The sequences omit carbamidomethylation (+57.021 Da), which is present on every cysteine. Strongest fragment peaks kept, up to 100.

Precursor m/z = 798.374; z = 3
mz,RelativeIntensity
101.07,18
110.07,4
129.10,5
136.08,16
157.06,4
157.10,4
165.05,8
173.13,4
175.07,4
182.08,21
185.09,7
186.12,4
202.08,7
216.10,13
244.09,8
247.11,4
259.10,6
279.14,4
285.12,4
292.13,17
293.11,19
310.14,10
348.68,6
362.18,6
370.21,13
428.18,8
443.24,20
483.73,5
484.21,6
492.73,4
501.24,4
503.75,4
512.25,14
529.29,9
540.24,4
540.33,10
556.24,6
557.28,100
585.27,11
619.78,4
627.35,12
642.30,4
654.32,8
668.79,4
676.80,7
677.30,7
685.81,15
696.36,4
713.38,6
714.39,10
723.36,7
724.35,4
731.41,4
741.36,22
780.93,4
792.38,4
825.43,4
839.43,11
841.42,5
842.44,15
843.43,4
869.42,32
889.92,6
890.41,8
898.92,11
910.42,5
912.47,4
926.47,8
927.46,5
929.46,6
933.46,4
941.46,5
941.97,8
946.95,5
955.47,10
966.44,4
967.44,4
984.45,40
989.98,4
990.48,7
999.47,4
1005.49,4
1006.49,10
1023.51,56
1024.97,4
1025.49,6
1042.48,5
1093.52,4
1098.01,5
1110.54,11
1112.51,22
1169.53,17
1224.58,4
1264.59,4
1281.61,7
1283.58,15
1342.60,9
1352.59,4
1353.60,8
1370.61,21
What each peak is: b5 at 557.28 | y10 at 1023.51 | b9 at 984.45 | b8 at 869.42 | b7 at 741.36 | b10 at 1112.51 | b13 at 1370.61 | y1 at 182.08 | b4 at 443.24 | y2-NH3 at 293.11 | imm Q at 101.07 | b11 at 1169.53 | y2-H2O at 292.13 | imm Y at 136.08 | b13++ at 685.81 | b12 at 1283.58 | y10++ at 512.25 | int(SQ) at 216.10 | int(PSGK) at 370.21 | y11 at 1110.54 | b18++ at 898.92 | y8 at 839.43 | b11++ at 585.27 | y10-NH3 at 1006.49 | b19++ at 955.47 | y2 at 310.14 | a5 at 529.29 | int(PSQD) at 428.18 | b18-NH3++ at 890.41 | y9 at 926.47 | b13-NH3 at 1353.60 | b6 at 654.32 | int(QD) at 244.09 | y13 at 1281.61 | b13-NH3++ at 677.30 | b7-H2O at 723.36 | b20-NH3++ at 990.48 | int(PS) at 185.09 | b13-H2O++ at 676.80 | int(NS) at 202.08 | b18-H2O++ at 889.92 | int(GNS) at 259.10 | int(PSQDQ) at 556.24 | y4 at 484.21 | b7-H2O++ at 362.18 | y18-NH3++ at 910.42 | b21++ at 1042.48 | b19-NH3++ at 946.95 | b9-H2O++ at 483.73 | b22-NH3++ at 1098.01 | y10-NH3++ at 503.75 | int(GK) at 186.12 | b13-H2O at 1352.59 | y10-H2O at 1005.49 | b5++ at 279.14 | b9-NH3 at 967.44 | int(PS-CO) at 157.10 | y12 at 1224.58 | p-H2O+++ at 792.38 | int(SS) at 175.07 | b9-H2O at 966.44 | y11-NH3 at 1093.52 | b20-H2O++ at 989.98 | int(SS-H2O) at 157.06 | b7-NH3 at 724.35 | b9++ at 492.73 | b12++ at 642.30 | y13-NH3 at 1264.59
Best candidate: RGTQNPSQDQGNSPSGKGISSQY (prob. 99%)
Formula: C96H153N33O39; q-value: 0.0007; From protein: Semenogelin-1 (SEMG1, P04279); Residues: 137-159; Species: Homo sapiens; Precursor neutral mass: 2392.100 Da

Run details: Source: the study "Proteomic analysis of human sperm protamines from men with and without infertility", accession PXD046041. Sampled organism(s): Homo sapiens. Conditions of this sample: material: sperm; extract: acid-extracted protamines, gel bands of protamine 1 and 2. Proteolysis: chymotrypsin. Data were collected on Orbitrap Fusion Lumos.